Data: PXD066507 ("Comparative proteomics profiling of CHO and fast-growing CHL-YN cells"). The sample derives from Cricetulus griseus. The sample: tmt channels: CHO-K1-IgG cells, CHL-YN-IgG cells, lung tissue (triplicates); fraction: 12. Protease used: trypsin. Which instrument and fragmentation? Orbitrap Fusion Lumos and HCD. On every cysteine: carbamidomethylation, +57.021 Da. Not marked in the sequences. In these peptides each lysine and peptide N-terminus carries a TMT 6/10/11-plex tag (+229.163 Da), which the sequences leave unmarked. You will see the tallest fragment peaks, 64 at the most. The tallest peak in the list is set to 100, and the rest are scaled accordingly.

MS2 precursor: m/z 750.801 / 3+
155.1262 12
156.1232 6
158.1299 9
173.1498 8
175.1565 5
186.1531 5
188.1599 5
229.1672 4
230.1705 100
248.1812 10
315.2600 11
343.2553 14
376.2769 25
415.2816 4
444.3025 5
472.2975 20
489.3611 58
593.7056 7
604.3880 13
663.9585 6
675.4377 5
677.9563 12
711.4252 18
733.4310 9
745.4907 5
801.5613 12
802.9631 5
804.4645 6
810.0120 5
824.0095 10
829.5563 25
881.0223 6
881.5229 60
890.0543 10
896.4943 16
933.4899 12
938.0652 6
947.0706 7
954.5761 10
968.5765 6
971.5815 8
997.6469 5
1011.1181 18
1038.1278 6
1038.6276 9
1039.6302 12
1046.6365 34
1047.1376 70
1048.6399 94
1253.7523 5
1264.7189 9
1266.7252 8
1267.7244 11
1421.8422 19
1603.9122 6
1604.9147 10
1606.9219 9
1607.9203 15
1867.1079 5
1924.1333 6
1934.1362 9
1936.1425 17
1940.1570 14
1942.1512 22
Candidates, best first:
- LEKPAKYEDIK | confident, 99%
Modifications: only the fixed ones
Elemental formula: C93[13C]16H180N18[15N]4O27
Matched intensity: 49%
Cleavages seen: 9 of 10
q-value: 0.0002
Measured neutral mass: 2249.381 Da
Residues the ladder does not order: P4-A5
Interpreted peaks: 230.1705 [intact tag]; 881.5229 [b9++]; 489.3611 [y2]; 376.2769 [y1]; 829.5563 [b3]; 472.2975 [b2]; 1421.8422 [y8]; 711.4252 [y8++]; 896.4943 [y5]; 343.2553 [b1]; 604.3880 [y3]; 933.4899 [internal PAKYED]; 677.9563 [b6++]; 801.5613 [a3]; 315.2600 [a1]; 954.5761 [y10++]; 824.0095 [b8++]; 890.0543 [y9++]; 733.4310 [y4]; 593.7056 [y9+++]; 938.0652 [b10++]; 444.3025 [a2]; 997.6469 [b5]; 1253.7523 [y6]; 415.2816 [b3++]